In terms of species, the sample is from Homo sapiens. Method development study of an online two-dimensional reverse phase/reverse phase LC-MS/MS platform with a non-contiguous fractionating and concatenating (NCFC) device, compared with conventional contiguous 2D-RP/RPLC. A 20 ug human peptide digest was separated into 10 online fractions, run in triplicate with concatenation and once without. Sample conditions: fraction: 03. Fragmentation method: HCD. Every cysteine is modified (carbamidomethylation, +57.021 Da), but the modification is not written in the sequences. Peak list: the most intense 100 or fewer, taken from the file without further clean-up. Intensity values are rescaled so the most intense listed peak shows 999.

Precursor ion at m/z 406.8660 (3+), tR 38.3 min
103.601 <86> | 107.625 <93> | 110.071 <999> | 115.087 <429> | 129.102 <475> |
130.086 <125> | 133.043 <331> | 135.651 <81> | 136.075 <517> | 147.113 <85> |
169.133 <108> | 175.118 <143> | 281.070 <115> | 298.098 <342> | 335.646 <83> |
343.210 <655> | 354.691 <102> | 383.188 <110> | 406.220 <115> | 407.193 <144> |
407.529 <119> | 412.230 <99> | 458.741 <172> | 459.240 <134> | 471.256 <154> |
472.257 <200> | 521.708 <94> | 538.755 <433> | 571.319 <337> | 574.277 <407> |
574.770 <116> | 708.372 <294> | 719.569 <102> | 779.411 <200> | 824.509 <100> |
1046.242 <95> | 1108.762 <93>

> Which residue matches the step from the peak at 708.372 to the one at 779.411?
Gap of 71.039 observed, consistent with residue mass 71.037 for alanine (A).

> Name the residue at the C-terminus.
Arginine, written R.

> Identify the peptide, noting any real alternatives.
AACHAHVEPAR (prob. 0.99)

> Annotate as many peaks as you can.
110.071 immonium H, 343.210 y3, 538.755 y9^2+, 115.087 a2, 574.277 y10^2+, 298.098 internal CH, 571.319 y5, 133.043 immonium C(cam), 708.372 y6, 779.411 y7, 472.257 y4, 458.741 y8^2+, 175.118 y1, 459.240 y8^2+ isotope, 383.188 y10^3+, 354.691 y6^2+